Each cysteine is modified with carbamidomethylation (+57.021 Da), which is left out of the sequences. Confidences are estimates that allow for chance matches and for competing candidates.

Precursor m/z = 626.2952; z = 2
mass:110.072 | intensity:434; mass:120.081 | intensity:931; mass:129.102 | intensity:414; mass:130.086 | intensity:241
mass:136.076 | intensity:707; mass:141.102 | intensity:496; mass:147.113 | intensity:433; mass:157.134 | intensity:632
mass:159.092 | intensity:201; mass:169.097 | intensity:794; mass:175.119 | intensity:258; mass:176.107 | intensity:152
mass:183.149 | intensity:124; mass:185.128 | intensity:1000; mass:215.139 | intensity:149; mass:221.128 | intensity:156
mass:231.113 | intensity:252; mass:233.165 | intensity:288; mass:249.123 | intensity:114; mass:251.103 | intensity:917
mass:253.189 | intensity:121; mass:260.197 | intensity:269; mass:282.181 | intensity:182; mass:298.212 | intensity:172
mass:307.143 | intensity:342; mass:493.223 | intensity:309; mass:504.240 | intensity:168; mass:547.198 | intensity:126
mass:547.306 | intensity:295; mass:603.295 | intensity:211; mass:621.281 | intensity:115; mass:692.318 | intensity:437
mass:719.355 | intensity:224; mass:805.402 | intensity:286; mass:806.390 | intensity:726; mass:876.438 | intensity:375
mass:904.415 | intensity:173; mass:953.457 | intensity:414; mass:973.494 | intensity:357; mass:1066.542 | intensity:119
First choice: DYPAIAQWCK
Match confidence: confident, 99%
Modifications: only the fixed ones; Precursor error: +0.4 ppm; Explained intensity: 38%; Protein match: Trifunctional purine biosynthetic protein adenosine-3 (LOC118268814, A0A9R0F2U1); Organism: Spodoptera frugiperda; Measured neutral mass: 1250.576 Da; Order taken from the database: D1-Y2
Peak identities: 129.102 = y1-H2O; 130.086 = y1-NH3; 136.076 = imm(Y); 147.113 = y1; 159.092 = imm(W); 251.103 = a2; 282.181 = internal PAI; 307.143 = y2; 493.223 = y3; 621.281 = y4; 692.318 = y5; 805.402 = y6; 876.438 = y7; 973.494 = y8

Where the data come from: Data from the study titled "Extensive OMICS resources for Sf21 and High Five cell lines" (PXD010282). Species listed for the study: Spodoptera frugiperda and Trichoplusia ni. Sample details: strain: Sf21; material: cells; extract: tryptic peptides, high pH reversed-phase prefractionated; method: MaxQuant Andromeda peak list, HCD FTMS. Cleaved with trypsin. Fragment m/z values are singly charged equivalents where a charge could be assigned, and as recorded otherwise.